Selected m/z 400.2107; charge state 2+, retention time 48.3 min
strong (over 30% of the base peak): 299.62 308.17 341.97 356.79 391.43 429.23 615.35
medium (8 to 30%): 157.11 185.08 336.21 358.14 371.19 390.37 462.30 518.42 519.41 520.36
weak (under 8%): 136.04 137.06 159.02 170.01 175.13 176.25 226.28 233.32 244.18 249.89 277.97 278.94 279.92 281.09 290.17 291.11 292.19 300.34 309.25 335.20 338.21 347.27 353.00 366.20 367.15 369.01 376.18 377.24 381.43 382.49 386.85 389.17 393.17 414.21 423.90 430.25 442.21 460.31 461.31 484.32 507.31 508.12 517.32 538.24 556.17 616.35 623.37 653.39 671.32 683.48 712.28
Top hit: SPWANPK (90%)
PTMs: none | Calculated monoisotopic mass: 798.4024 Da | Error: +5.5 ppm | Explained intensity: 58% | Bond coverage: 5 of 6
Interpreted peaks:
* 615.35 = y5+
* 308.17 = y5++
* 356.79 = y6++
* 391.43 = prec-H2O++
* 429.23 = y4+
* 185.08 = b2+
* 371.19 = b3+
* 157.11 = a2+
* 358.14 = y3+
* 159.02 = imm(W)
* 556.17 = b5+
* 616.35 = y5+ iso1
* 244.18 = y2+
* 442.21 = b4+
* 538.24 = b5-H2O+
* 430.25 = y4+ iso1

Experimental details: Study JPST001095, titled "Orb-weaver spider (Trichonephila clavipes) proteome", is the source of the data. Sample organism: Trichonephila clavipes. Sample details: material: dragline silk. Peptides were generated by digestion with trypsin. These spectra were measured on LTQ Orbitrap. MS2 resolution: low (0.5 m/z tolerance).